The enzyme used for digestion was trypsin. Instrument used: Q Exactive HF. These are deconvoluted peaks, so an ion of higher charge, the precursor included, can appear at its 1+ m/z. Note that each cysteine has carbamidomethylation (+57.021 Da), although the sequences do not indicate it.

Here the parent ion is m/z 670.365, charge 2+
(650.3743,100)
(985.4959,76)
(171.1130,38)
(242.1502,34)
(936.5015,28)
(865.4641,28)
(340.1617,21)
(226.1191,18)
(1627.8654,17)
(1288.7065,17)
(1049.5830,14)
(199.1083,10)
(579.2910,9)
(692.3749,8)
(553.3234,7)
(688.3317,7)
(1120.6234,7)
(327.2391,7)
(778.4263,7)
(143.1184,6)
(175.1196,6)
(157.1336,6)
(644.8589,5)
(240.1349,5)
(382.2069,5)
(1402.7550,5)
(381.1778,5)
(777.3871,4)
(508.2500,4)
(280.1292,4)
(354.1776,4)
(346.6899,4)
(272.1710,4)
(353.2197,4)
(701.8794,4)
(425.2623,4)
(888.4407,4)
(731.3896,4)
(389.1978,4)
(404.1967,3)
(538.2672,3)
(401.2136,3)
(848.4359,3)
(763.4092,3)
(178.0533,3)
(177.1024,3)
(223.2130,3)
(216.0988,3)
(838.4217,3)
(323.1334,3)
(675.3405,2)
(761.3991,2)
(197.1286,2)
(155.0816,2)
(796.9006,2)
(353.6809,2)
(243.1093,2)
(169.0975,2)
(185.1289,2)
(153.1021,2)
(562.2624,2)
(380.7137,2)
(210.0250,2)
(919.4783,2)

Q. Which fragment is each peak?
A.
985.4959,y9+
171.1130,b2+
242.1502,b3+
688.3317,y6+
143.1184,a2+
175.1196,y1+
888.4407,y8+
401.2136,y3+
153.1021,b2-H2O+

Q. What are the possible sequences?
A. AVAIPSISAEPER [0.99]

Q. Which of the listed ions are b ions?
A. b2 and b3.

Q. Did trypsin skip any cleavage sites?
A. It has none.

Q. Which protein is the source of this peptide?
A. Peptidase M20 dimerisation domain-containing protein (BJF96_g7025, A0A2J8DQE1), residues 26 to 38.